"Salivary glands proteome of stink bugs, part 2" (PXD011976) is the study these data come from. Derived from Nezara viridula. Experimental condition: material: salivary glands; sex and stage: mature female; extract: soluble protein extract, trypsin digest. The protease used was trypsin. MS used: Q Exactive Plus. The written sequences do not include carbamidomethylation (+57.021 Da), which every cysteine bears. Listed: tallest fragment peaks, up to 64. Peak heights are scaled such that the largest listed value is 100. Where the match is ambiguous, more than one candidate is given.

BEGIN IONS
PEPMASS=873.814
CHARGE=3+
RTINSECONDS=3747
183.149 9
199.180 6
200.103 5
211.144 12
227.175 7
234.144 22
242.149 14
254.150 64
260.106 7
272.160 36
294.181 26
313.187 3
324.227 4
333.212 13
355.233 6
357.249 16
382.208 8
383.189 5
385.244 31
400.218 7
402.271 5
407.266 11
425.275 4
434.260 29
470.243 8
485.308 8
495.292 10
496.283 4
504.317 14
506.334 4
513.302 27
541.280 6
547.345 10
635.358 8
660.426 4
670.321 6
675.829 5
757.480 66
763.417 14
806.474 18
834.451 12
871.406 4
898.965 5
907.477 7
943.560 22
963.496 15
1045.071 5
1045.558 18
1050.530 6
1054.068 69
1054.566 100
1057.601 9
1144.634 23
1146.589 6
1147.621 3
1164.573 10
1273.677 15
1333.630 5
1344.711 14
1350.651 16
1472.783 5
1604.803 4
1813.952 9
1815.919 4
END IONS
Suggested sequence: ASLLQPPVPIMQAESNWPLLTVSK, confident
Mods: none
Explained intensity: 85%
Backbone bonds with an ion: 16 of 23
Source protein: Coatomer subunit alpha (NEZAVI_LOCUS3146, A0A9P0H3A2)
Neutral mass: 2618.420 Da
Residues the ladder does not order: A1-L3, P6-V8, P9-M11, S23-K24
What each peak is:
183.149: internal PI-28
199.180: internal LL-28
200.103: internal QA
211.144: internal PI
227.175: internal LL
234.144: y2
242.149: internal LQ
254.150: b3-18
260.106: internal MQ
272.160: b3
294.181: internal PPV
324.227: internal PLL
333.212: y3
355.233: internal LLQ
357.249: a4
385.244: b4
407.266: internal PVPI
425.275: internal PLLT
434.260: y4
470.243: internal PIMQ
485.308: a5
495.292: b5-18
504.317: internal PPVPI
513.302: b5
541.280: internal PIMQA
547.345: y5
635.358: internal PPVPIM
660.426: y6
670.321: internal PIMQAE
757.480: y7
806.474: b8
898.965: y16-17(2+)
907.477: y16(2+)
943.560: y8
1045.558: y19-17(2+)
1054.068: y19(2+)
1054.566: y19(2+)+i
1057.601: y9
1144.634: y10
1273.677: y11
1344.711: y12
1472.783: y13
1813.952: y16